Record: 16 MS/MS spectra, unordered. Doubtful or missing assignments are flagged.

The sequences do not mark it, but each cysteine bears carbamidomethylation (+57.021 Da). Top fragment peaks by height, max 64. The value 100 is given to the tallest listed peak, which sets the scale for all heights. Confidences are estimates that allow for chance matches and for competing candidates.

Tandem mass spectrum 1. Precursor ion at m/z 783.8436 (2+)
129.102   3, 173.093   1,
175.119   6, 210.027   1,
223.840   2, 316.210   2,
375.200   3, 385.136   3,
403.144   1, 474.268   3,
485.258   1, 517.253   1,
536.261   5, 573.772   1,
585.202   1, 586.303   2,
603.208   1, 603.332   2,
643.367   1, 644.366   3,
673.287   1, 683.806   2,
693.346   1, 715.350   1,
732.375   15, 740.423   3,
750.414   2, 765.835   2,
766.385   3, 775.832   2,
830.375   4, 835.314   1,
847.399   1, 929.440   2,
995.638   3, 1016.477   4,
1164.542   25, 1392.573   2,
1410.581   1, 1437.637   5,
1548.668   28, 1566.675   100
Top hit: EASDMSVDETGGGRR
Posterior probability: 99%
Mods: none | Intensity explained: 73% | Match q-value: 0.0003 | Species: Saccharomyces cerevisiae
Peak labels: [(173.093, "a2+"), (175.119, "y1+"), (385.136, "b4-H2O+"), (403.144, "b4+"), (485.258, "y5-NH3+"), (517.253, "y10++"), (573.772, "y11-H2O++"), (586.303, "y6-NH3+"), (603.208, "b6-H2O+"), (603.332, "y6+"), (683.806, "y13++"), (715.350, "y7-NH3+"), (732.375, "y7+"), (830.375, "y8-NH3+"), (835.314, "b8+"), (847.399, "y8+"), (929.440, "y9-NH3+"), (1016.477, "y10-NH3+"), (1164.542, "y11+"), (1392.573, "b14+"), (1437.637, "y14+"), (1566.675, "p+")]

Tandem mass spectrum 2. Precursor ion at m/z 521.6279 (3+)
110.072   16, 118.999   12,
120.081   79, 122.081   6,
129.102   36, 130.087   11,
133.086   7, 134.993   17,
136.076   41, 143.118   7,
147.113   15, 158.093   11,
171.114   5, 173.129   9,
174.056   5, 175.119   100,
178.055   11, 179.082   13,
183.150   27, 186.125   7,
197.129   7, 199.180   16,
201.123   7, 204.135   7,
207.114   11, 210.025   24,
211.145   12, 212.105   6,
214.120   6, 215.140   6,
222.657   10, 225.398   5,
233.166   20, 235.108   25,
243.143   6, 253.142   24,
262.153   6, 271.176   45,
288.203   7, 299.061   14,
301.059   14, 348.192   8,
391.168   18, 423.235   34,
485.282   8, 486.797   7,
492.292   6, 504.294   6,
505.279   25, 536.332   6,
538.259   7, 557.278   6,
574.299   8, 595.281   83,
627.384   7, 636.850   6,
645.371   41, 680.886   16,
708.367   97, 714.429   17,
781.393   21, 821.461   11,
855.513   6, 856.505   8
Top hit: VKNVGFPIIGDTFR
Posterior probability: 99%
Mods: none | Intensity explained: 44% | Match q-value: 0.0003 | Species: Saccharomyces cerevisiae
Peak labels: [(120.081, "immonium F"), (143.118, "int IG-CO"), (158.093, "y1-NH3+"), (171.114, "int IG"), (175.119, "y1+"), (186.125, "int NV-CO"), (211.145, "b2-NH3+"), (214.120, "int NV"), (243.143, "int KN"), (423.235, "y3+"), (538.259, "y4+"), (595.281, "y5+"), (645.371, "b6+"), (708.367, "y6+"), (821.461, "y7+"), (855.513, "b8+")]

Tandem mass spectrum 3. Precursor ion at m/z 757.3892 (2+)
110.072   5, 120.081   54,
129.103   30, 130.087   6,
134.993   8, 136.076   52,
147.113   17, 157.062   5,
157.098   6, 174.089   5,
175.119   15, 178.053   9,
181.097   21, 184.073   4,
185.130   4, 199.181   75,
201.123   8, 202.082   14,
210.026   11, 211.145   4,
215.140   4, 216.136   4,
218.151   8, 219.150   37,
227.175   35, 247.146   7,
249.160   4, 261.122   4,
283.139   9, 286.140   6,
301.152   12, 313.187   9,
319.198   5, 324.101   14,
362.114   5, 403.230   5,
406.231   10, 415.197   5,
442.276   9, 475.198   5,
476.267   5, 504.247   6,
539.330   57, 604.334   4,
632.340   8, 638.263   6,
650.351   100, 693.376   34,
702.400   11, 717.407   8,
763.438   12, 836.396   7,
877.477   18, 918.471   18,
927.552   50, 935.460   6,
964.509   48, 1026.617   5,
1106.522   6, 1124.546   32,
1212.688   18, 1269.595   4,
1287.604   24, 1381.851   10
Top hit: LIYCSNLPFSTAK
Posterior probability: 99%
Mods: only the fixed ones | Intensity explained: 58% | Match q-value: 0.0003 | Species: Saccharomyces cerevisiae
Peak labels: [(120.081, "immonium F"), (129.103, "y1-H2O+"), (130.087, "y1-NH3+"), (136.076, "immonium Y"), (147.113, "y1+"), (174.089, "int SN-CO"), (184.073, "int SN-H2O"), (199.181, "a2+"), (201.123, "y2-NH3+"), (202.082, "int SN"), (211.145, "int LP"), (218.151, "y2+"), (227.175, "b2+"), (319.198, "y3+"), (324.101, "int YC"), (362.114, "int CSN"), (406.231, "y4+"), (475.198, "int CSNL"), (504.247, "int PFSTA"), (632.340, "y6-H2O+"), (650.351, "y6+"), (763.438, "y7+"), (877.477, "y8+"), (964.509, "y9+"), (1106.522, "y10-H2O+"), (1124.546, "y10+"), (1269.595, "y11-H2O+"), (1287.604, "y11+")]

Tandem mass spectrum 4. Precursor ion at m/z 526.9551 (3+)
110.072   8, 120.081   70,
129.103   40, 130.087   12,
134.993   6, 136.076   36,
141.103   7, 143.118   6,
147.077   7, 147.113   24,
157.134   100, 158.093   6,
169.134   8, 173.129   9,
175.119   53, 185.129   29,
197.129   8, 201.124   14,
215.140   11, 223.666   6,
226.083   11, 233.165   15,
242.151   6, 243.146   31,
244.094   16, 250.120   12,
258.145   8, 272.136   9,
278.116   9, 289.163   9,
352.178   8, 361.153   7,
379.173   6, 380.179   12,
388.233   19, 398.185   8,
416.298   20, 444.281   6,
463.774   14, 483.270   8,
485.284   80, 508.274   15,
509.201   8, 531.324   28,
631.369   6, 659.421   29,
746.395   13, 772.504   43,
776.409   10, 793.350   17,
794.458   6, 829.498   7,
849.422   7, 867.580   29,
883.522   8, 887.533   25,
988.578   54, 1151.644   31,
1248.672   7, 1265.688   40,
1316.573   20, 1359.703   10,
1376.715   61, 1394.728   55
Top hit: ALENYTDIKDIKR
Posterior probability: 99%
Mods: none | Intensity explained: 51% | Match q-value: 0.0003 | Species: Saccharomyces cerevisiae
Peak labels: [(136.076, "immonium Y"), (157.134, "a2+"), (158.093, "y1-NH3+"), (175.119, "y1+"), (185.129, "b2+"), (226.083, "int EN-H2O"), (244.094, "int EN"), (250.120, "int NY-CO"), (278.116, "int NY"), (416.298, "y3+"), (531.324, "y4+"), (659.421, "y5+"), (772.504, "y6+"), (887.533, "y7+"), (988.578, "y8+"), (1151.644, "y9+"), (1265.688, "y10+"), (1376.715, "y11-H2O+"), (1394.728, "y11+")]

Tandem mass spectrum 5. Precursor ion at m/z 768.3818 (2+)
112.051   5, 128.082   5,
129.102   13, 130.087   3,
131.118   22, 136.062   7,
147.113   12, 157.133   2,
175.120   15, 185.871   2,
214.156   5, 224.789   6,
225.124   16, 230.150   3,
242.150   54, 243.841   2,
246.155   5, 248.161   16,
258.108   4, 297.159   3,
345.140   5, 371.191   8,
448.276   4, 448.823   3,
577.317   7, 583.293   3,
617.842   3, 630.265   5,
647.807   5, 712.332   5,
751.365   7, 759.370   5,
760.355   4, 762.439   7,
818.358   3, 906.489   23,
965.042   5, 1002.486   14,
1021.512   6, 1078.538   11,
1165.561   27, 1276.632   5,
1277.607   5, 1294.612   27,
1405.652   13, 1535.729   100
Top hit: LQESGDGSGKESITK
Posterior probability: 99%
Mods: none | Intensity explained: 56% | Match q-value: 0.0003 | Species: Saccharomyces cerevisiae
Peak labels: [(129.102, "y1-H2O+"), (130.087, "y1-NH3+"), (147.113, "y1+"), (214.156, "a2+"), (225.124, "b2-NH3+"), (230.150, "y2-H2O+"), (242.150, "b2+"), (248.161, "y2+"), (258.108, "int QE"), (345.140, "int QES"), (371.191, "b3+"), (448.276, "y4+"), (577.317, "y5+"), (583.293, "y12++"), (630.265, "b6+"), (647.807, "y13++"), (759.370, "p-H2O++"), (762.439, "y7+"), (906.489, "y9+"), (1021.512, "y10+"), (1078.538, "y11+"), (1165.561, "y12+"), (1277.607, "y13-NH3+"), (1294.612, "y13+"), (1405.652, "y14-NH3+")]

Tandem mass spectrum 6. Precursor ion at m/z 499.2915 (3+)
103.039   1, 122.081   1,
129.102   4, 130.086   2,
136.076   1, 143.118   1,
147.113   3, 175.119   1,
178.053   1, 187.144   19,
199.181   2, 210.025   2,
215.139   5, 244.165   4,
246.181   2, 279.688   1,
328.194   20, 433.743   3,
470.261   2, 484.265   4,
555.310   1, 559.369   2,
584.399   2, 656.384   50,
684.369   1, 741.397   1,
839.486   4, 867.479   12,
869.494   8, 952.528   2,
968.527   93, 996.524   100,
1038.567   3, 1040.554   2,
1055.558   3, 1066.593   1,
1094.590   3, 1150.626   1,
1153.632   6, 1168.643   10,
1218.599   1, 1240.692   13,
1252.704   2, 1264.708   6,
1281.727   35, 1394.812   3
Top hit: TLLIADSRRPEPK
Posterior probability: 99%
Mods: none | Intensity explained: 24% | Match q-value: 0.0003 | Species: Saccharomyces cerevisiae
Peak labels: [(129.102, "y1-H2O+"), (130.086, "y1-NH3+"), (147.113, "y1+"), (187.144, "a2+"), (215.139, "b2+"), (244.165, "y2+"), (470.261, "y4+"), (869.494, "y7+"), (1055.558, "y9+"), (1150.626, "y10-H2O+"), (1168.643, "y10+"), (1252.704, "b11+"), (1264.708, "y11-NH3+"), (1281.727, "y11+"), (1394.812, "y12+")]

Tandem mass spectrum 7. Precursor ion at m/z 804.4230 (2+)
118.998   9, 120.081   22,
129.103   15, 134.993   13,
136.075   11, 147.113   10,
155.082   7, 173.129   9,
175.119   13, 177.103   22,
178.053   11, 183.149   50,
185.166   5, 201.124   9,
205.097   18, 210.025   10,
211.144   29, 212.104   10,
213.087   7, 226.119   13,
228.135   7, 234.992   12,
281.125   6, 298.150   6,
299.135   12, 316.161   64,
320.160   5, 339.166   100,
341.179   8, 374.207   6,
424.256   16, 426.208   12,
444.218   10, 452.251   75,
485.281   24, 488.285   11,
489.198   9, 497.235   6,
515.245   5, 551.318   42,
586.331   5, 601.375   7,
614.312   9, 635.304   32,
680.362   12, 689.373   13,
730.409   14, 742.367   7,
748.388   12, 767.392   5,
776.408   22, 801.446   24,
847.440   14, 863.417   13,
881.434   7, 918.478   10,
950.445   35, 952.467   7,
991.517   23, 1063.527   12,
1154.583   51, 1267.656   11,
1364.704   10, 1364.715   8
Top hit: AIRGFLSDLPDFEK
Posterior probability: 90%
Mods: none | Intensity explained: 14% | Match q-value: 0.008 | Species: Saccharomyces cerevisiae
Peak labels: [(120.081, "immonium F"), (129.103, "y1-H2O+"), (147.113, "y1+"), (635.304, "y5+"), (748.388, "y6+"), (863.417, "y7+"), (950.445, "y8+"), (1063.527, "y9+")]

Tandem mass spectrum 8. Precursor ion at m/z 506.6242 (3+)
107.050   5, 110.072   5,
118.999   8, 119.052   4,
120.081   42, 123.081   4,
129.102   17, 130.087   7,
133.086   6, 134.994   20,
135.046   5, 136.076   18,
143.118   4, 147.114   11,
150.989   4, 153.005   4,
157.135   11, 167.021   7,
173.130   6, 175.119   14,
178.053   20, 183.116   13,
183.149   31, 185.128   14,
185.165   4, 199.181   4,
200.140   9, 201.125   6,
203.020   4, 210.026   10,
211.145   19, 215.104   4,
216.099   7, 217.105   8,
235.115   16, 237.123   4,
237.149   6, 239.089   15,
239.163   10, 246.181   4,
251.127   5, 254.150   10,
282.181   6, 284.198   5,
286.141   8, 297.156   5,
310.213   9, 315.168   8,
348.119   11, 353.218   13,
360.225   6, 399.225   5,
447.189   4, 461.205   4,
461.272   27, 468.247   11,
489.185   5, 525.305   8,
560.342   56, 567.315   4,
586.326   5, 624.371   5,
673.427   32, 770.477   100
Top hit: LAVDYSVPLVTNVK
Posterior probability: 99%
Mods: none | Intensity explained: 47% | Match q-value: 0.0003 | Species: Saccharomyces cerevisiae
Peak labels: [(129.102, "y1-H2O+"), (130.087, "y1-NH3+"), (136.076, "immonium Y"), (147.114, "y1+"), (157.135, "a2+"), (185.128, "b2+"), (246.181, "y2+"), (284.198, "b3+"), (286.141, "int AVD"), (297.156, "int VTN-H2O"), (310.213, "int VPL"), (315.168, "int VTN"), (360.225, "y3+"), (399.225, "b4+"), (461.272, "y4+"), (525.305, "int PLVTN"), (560.342, "y5+"), (624.371, "int PLVTNV"), (673.427, "y6+"), (770.477, "y7+")]

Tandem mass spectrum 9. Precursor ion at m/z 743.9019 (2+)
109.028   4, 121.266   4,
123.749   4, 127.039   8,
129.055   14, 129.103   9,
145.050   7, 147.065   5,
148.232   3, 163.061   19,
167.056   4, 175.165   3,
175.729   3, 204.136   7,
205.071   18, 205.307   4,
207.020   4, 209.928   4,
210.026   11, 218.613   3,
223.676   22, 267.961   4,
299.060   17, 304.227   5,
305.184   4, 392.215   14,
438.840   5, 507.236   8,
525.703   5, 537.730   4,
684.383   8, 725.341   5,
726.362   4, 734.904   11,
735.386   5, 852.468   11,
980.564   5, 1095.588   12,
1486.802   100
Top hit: RQLANTPAKDSTGK
Posterior probability: 90%
Mods: none | Intensity explained: 50% | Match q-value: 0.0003 | Species: Saccharomyces cerevisiae
Peak labels: [(129.103, "y1-H2O+"), (204.136, "y2+"), (305.184, "y3+"), (392.215, "y4+"), (507.236, "y5+"), (684.383, "b6+"), (734.904, "p-H2O++"), (735.386, "p-NH3++"), (852.468, "b8+"), (980.564, "b9+"), (1095.588, "b10+"), (1486.802, "p+")]

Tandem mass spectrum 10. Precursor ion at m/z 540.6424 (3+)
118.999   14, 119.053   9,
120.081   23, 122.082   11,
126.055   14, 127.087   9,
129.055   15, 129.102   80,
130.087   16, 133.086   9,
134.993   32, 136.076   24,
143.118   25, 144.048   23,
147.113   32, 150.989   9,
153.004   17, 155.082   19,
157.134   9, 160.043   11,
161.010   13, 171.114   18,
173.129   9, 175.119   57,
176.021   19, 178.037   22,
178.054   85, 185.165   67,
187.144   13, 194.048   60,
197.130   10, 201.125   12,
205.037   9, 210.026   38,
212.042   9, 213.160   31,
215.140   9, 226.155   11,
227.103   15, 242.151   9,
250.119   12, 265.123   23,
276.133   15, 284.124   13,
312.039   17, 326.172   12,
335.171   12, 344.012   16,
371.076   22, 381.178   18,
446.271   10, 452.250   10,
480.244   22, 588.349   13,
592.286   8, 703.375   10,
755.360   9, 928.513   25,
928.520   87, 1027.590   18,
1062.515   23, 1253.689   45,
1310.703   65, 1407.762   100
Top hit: VLPGPEVPKDAVKDR
Posterior probability: 99%
Mods: none | Intensity explained: 37% | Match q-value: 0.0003 | Species: Saccharomyces cerevisiae
Peak labels: [(175.119, "y1+"), (185.165, "a2+"), (213.160, "b2+"), (284.124, "int GPE"), (326.172, "int PEV"), (381.178, "int PGPE"), (480.244, "int PGPEV"), (588.349, "y5+"), (703.375, "y6+"), (928.520, "y8+"), (1027.590, "y9+"), (1253.689, "y11+"), (1310.703, "y12+"), (1407.762, "y13+")]

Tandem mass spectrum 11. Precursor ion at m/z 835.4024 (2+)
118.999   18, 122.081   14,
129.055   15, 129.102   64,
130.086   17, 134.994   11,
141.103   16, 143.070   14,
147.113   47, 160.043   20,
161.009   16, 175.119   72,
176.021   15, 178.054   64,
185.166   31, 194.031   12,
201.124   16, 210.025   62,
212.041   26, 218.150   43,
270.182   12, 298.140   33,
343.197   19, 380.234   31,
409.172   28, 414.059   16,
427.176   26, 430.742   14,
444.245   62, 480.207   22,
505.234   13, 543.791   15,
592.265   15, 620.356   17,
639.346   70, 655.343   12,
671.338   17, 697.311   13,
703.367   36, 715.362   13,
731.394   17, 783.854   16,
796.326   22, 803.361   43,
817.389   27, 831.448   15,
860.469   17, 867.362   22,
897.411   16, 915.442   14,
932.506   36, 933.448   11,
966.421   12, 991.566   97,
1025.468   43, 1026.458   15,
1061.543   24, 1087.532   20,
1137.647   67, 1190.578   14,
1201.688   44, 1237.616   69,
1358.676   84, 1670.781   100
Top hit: (pyro)-QEAPAEETKTSAPEAK
Posterior probability: 99%
Mods: cyclisation to pyroglutamate on the N-terminus | Intensity explained: 30% | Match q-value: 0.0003 | Species: Saccharomyces cerevisiae
Peak labels: [(129.102, "y1-H2O+"), (130.086, "y1-NH3+"), (147.113, "y1+"), (201.124, "y2-NH3+"), (218.150, "y2+"), (298.140, "int EAP"), (409.172, "b4+"), (444.245, "y4+"), (480.207, "b5+"), (671.338, "y13-NH3++"), (703.367, "y7+"), (715.362, "y14++"), (831.448, "y8+"), (932.506, "y9+"), (1061.543, "y10+"), (1190.578, "y11+"), (1358.676, "y13+")]

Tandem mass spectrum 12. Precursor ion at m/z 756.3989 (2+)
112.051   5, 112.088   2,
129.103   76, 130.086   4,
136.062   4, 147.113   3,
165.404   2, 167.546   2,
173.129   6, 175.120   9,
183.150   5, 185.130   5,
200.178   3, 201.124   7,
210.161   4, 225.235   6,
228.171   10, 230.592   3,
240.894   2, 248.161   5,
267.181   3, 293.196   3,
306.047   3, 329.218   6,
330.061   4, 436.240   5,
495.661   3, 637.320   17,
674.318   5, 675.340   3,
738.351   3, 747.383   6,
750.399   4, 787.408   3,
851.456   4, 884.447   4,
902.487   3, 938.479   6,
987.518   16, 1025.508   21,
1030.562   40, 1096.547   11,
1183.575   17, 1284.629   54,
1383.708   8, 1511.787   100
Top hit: KVTSASSTISNTSTK
Posterior probability: 99%
Mods: none | Intensity explained: 69% | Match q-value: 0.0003 | Species: Saccharomyces cerevisiae
Peak labels: [(129.103, "y1-H2O+"), (130.086, "y1-NH3+"), (147.113, "y1+"), (200.178, "a2+"), (210.161, "b2-H2O+"), (228.171, "b2+"), (248.161, "y2+"), (329.218, "b3+"), (436.240, "y4+"), (637.320, "y6+"), (750.399, "y7+"), (851.456, "y8+"), (938.479, "y9+"), (1025.508, "y10+"), (1096.547, "y11+"), (1183.575, "y12+"), (1284.629, "y13+"), (1383.708, "y14+"), (1511.787, "p+")]

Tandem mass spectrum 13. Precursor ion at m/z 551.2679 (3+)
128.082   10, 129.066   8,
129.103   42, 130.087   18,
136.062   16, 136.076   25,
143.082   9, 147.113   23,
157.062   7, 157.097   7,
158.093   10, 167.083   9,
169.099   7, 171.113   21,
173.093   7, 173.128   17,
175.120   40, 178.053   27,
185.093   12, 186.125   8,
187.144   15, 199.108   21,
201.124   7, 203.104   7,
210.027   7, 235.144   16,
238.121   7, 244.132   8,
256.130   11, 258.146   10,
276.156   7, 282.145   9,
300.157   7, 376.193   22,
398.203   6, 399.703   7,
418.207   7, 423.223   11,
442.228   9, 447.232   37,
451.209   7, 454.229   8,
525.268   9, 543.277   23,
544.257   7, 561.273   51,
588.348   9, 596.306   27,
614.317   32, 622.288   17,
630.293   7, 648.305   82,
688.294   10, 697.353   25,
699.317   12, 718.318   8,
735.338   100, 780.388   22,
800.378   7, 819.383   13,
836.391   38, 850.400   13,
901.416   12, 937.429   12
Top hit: TPTTAAATTTSSNANSR
Posterior probability: 99%
Mods: none | Intensity explained: 59% | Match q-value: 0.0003 | Species: Saccharomyces cerevisiae
Peak labels: [(143.082, "int AA"), (158.093, "y1-NH3+"), (171.113, "a2+"), (173.093, "int TA"), (175.120, "y1+"), (185.093, "int TT-H2O"), (199.108, "b2+"), (203.104, "int TT"), (244.132, "int TAA"), (282.145, "b3-H2O+"), (300.157, "b3+"), (376.193, "y3+"), (442.228, "int PTTAA"), (447.232, "y4+"), (454.229, "b5-H2O+"), (525.268, "b6-H2O+"), (543.277, "b6+"), (544.257, "y5-NH3+"), (561.273, "y5+"), (596.306, "b7-H2O+"), (614.317, "b7+"), (630.293, "y6-H2O+"), (648.305, "y6+"), (697.353, "b8-H2O+"), (718.318, "y7-NH3+"), (735.338, "y7+"), (836.391, "y8+"), (937.429, "y9+")]

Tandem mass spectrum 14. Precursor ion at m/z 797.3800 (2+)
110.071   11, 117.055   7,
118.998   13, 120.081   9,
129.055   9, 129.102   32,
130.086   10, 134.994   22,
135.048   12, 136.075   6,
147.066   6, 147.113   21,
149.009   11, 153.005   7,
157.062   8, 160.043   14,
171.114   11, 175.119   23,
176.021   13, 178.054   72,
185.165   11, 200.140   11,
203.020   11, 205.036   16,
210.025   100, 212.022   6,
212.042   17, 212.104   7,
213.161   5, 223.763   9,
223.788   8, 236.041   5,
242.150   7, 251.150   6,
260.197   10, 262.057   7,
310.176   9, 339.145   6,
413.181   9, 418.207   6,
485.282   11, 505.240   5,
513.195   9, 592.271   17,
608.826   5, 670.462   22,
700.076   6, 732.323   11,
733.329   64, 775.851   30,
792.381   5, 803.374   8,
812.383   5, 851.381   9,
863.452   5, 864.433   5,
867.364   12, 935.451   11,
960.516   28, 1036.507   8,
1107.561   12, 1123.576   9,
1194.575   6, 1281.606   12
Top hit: TPNSSATANNNFDIK
Posterior probability: 90%
Mods: none | Intensity explained: 15% | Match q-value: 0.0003 | Species: Saccharomyces cerevisiae
Peak labels: [(120.081, "immonium F"), (129.102, "y1-H2O+"), (130.086, "y1-NH3+"), (147.113, "y1+"), (171.114, "a2+"), (260.197, "y2+"), (864.433, "y7+"), (935.451, "y8+"), (1036.507, "y9+"), (1194.575, "y11+"), (1281.606, "y12+")]

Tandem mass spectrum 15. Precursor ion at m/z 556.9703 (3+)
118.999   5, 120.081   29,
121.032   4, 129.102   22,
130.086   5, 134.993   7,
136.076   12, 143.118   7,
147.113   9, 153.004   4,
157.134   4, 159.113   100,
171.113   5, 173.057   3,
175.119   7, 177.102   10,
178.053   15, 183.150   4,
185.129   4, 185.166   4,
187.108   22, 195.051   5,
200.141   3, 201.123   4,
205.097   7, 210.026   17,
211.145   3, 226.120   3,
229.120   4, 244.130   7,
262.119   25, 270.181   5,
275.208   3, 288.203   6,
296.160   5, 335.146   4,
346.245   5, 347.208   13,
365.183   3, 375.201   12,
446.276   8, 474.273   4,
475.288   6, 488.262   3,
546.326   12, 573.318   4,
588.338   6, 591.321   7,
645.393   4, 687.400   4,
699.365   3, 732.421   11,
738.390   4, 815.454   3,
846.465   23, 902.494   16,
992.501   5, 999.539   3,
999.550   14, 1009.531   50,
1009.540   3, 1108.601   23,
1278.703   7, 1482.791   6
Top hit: SVGFGLVYNSVAEAKK
Posterior probability: 99%
Mods: none | Intensity explained: 68% | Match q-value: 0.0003 | Species: Saccharomyces cerevisiae
Peak labels: [(120.081, "immonium F"), (129.102, "y1-H2O+"), (130.086, "y1-NH3+"), (136.076, "immonium Y"), (143.118, "int GL-CO"), (147.113, "y1+"), (159.113, "a2+"), (171.113, "int GL"), (177.102, "int GF-CO"), (187.108, "b2+"), (200.141, "int AK"), (205.097, "int GF"), (226.120, "b3-H2O+"), (244.130, "b3+"), (262.119, "int GFG"), (270.181, "int GLV"), (275.208, "y2+"), (346.245, "y3+"), (375.201, "int GFGL"), (475.288, "y4+"), (546.326, "y5+"), (645.393, "y6+"), (732.421, "y7+"), (846.465, "y8+"), (992.501, "y9-NH3+"), (1009.531, "y9+"), (1108.601, "y10+"), (1278.703, "y12+"), (1482.791, "y14+")]

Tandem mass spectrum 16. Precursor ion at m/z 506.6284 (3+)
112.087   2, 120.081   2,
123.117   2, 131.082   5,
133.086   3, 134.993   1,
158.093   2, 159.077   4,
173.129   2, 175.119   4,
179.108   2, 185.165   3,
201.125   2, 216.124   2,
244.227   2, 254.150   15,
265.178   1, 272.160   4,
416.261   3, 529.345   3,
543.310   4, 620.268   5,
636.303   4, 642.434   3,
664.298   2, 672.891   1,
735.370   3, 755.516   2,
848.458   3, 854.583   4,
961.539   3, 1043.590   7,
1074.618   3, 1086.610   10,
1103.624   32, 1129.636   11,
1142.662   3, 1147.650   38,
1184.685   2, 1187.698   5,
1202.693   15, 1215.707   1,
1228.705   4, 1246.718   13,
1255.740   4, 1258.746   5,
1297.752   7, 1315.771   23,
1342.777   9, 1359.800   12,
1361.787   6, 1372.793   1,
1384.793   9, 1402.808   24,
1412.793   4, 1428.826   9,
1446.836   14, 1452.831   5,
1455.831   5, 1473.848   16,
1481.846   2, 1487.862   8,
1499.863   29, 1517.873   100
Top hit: not identified

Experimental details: Species listed for the study: Chlamydomonas reinhardtii and Saccharomyces cerevisiae. Cleavage enzyme: trypsin. Run on Q Exactive HF. Fragments with a clear isotope pattern were recalculated as singly charged ions.